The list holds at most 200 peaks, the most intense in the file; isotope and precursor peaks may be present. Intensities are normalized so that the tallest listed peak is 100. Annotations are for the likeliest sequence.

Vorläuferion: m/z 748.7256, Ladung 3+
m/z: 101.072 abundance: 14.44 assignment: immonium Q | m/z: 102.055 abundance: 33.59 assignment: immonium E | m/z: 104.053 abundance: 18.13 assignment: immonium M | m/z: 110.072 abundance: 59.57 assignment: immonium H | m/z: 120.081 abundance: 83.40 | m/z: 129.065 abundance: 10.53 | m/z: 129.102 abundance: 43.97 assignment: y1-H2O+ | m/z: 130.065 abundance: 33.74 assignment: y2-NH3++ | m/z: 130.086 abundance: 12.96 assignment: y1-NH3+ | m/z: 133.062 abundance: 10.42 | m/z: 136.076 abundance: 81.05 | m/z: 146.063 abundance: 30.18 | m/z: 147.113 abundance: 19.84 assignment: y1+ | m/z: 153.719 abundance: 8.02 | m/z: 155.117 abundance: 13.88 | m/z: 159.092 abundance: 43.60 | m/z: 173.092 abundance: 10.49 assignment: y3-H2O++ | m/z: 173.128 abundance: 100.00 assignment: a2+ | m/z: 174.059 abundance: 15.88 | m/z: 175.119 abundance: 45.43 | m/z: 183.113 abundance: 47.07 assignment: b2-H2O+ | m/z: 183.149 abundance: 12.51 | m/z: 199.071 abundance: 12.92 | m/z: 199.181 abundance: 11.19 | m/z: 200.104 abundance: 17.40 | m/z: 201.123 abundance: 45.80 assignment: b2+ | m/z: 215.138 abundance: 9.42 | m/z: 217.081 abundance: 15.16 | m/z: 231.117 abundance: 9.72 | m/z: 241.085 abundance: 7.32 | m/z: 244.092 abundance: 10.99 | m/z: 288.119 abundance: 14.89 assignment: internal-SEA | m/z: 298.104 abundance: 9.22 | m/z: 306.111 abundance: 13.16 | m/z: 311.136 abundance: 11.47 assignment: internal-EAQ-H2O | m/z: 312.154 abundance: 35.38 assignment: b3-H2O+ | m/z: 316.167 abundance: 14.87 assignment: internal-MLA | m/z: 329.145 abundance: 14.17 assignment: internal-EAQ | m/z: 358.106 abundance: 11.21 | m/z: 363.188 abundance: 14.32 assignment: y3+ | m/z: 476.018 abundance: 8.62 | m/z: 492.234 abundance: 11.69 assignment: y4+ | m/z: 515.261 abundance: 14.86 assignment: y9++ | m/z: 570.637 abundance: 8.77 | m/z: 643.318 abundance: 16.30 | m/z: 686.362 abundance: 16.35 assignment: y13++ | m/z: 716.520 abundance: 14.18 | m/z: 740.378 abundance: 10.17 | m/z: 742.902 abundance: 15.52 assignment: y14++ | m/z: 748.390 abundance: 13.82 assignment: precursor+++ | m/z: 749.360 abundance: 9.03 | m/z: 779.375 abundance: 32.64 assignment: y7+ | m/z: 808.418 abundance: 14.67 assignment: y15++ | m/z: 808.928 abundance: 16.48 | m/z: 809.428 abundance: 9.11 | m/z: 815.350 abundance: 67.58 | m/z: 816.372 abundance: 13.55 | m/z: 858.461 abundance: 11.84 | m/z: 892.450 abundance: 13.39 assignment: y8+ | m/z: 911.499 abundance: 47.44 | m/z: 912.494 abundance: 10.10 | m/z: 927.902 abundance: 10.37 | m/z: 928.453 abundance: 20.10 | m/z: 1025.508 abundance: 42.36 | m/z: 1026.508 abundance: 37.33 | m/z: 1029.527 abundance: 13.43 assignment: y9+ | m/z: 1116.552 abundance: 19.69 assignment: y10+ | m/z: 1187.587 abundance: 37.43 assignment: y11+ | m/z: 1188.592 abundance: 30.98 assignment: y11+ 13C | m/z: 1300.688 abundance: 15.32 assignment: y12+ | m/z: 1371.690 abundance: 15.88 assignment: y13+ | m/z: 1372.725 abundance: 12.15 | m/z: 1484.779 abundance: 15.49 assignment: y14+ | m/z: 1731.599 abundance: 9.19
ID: LSEAQVMLALASHLSTVESEK as its M+1 isotope
Assignment confidence: 90%
Calculated monoisotopic mass: 2242.1515 Da | Cleavages seen: 13 of 20 | Neutral mass: 2243.155 Da (M+1 peak)

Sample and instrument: This one is from Homo sapiens. Fragmentation by HCD.